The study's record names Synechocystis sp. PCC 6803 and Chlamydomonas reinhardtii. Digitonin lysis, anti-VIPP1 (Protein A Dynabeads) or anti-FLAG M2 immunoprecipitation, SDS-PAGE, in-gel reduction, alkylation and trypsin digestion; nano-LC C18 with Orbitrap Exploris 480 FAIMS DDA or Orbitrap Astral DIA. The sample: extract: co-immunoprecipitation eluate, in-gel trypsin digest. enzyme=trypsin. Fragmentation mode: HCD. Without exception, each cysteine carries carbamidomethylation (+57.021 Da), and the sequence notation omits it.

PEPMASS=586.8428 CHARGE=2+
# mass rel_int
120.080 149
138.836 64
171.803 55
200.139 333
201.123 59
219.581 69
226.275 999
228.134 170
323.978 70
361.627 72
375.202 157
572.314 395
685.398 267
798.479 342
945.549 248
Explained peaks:
572.31: y5
685.40: y6 +L
798.48: y7 +I
945.55: y8 +F
228.13: b2 +NL
375.20: b3 +F
200.14: a2
120.08: Imm-F
Sequence: NLFILPSNVR (fairly high, 90%)
Calculated monoisotopic mass: 1171.6713 Da | Precursor error: -0.3 ppm | Cleavages seen: 4 of 9 | Measured neutral mass: 1171.671 Da | Order taken from the database: N1-L2, P6-R10